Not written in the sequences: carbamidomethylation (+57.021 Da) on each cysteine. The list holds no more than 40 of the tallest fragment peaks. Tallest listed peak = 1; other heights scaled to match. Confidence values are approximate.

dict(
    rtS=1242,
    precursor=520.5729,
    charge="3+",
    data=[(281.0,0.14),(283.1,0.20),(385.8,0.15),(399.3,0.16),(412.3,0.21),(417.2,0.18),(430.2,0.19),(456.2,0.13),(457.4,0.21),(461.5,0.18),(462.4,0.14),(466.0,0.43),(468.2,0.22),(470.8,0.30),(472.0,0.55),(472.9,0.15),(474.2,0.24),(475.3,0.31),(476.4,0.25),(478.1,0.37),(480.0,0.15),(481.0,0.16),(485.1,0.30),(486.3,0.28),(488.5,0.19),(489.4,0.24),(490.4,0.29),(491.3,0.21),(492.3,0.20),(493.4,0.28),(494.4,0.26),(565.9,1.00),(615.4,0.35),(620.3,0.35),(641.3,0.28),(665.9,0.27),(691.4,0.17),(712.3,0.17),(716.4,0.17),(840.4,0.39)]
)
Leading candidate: GATTVSGSHAAGGDESR, probability 0.99
Mods: none; Chemical formula: C60H98N22O27; Explained intensity: 35%; Bond coverage: 6 of 16; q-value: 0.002; Protein: Vacuolar protein sorting-associated protein 13 VPS13 adaptor binding domain-containing protein (TCDM_08061, V5AT23); Neutral mass: 1558.697 Da; Stretches of unproven order: G1-A2, S6-A10, G12-R17
Fragment matches: b(5)-H2O at 412.3; b(5) at 430.2; b(11)++ at 470.8; y(15)+++ at 478.1; b(12)-H2O++ at 490.4; y(12)++ at 565.9; y(13)++ at 615.4; y(6) at 620.3; y(14)++ at 665.9; y(7) at 691.4; y(15)++ at 716.4

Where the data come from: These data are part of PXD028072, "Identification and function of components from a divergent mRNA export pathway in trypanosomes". The specimen is from Trypanosoma cruzi Dm28c. Recorded for this sample: strain: Dm28c; treatment: pull-down bait TcSub2. Digestion enzyme: trypsin. Note that the instrument was LTQ Orbitrap XL ETD. Fragment tolerance: 0.5 m/z.